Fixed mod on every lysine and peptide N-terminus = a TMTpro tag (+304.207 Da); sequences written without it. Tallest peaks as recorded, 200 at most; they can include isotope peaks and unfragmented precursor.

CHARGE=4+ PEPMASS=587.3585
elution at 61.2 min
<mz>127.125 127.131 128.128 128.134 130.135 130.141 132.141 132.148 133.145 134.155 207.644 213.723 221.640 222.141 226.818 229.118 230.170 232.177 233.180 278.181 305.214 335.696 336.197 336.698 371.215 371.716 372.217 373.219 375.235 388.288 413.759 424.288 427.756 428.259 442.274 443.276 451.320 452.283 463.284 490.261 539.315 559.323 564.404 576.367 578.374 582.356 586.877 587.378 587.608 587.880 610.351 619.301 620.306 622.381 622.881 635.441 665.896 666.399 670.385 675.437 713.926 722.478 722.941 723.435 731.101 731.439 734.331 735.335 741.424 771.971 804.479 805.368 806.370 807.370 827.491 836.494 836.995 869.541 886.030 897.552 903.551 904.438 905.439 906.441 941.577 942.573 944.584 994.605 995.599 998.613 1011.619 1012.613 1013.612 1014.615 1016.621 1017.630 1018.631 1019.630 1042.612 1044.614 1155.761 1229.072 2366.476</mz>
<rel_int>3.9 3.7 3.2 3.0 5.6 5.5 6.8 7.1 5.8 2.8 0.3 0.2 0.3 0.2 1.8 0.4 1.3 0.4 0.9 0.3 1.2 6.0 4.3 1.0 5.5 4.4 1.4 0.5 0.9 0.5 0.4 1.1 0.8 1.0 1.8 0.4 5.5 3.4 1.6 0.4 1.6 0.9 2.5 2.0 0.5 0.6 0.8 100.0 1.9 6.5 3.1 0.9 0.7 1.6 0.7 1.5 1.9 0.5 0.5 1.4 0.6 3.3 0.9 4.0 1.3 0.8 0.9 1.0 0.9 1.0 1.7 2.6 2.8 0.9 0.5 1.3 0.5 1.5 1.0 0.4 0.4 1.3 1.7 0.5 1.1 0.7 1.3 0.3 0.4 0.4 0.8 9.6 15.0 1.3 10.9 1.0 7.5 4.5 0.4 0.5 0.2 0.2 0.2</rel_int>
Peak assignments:
m/z 622.381: y8^2+
m/z 665.896: y9^2+
m/z 771.971: y11^2+
m/z 836.494: y12^2+
m/z 886.030: y13^2+
m/z 463.284: b2
m/z 576.367: b3
m/z 675.437: b4
m/z 804.479: b5
m/z 903.551: b6
m/z 713.926: y10-NH3^2+
m/z 827.491: y12-H2O^2+
m/z 998.613: b7-H2O
m/z 305.214: whole tag
m/z 127.125: reporter ion
m/z 127.131: reporter ion
m/z 128.128: reporter ion
m/z 128.134: reporter ion
m/z 130.135: reporter ion
m/z 130.141: reporter ion
m/z 132.141: reporter ion
m/z 132.148: reporter ion
m/z 133.145: reporter ion
m/z 134.155: reporter ion
m/z 622.881: y8^2+ isotope
m/z 666.399: y9^2+ isotope
m/z 836.995: y12^2+ isotope
Peptide candidates:
1. SAIVEVLSPGQRPTKR	90%
Modifications: only the fixed ones; Formula: C91[13C]14H182N26[15N]4O29; Monoisotopic mass: 2345.4040 Da; Share of listed intensity explained: 21%; Bond coverage: 7 of 15; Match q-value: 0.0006; Observed mass: 2345.405 Da
Likely co-fragmented peptide: HLDALVADEDLSR, charge 3, m/z 586.65; its peaks: y3 375.235, y4 490.261, y5 619.301, b3 670.385, y6 734.331, b4 741.424, y7 805.368, y8 904.438

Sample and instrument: For digestion, trypsin was used. Acquisition was done on Orbitrap Fusion Lumos.